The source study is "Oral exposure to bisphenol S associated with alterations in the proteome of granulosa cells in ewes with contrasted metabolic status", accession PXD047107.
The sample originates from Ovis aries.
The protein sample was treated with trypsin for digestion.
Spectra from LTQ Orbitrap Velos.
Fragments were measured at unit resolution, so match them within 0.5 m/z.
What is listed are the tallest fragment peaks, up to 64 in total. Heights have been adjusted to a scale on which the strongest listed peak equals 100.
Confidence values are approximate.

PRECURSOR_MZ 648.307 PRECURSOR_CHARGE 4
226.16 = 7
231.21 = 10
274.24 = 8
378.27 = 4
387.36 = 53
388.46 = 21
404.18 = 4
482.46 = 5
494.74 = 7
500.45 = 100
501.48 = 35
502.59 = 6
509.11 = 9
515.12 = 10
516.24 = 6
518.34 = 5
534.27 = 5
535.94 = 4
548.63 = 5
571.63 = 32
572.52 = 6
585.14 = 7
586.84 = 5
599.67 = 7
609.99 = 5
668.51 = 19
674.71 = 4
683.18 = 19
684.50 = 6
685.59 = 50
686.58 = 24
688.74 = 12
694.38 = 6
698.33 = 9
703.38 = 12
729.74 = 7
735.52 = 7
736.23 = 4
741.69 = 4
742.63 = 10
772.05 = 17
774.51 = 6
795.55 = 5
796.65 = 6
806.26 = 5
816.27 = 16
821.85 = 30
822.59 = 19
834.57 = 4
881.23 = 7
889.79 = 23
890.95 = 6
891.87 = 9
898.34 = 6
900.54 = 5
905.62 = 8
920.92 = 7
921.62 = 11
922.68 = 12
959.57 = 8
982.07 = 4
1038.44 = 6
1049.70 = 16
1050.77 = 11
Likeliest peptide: no confident match
Measured neutral mass: 2589.199 Da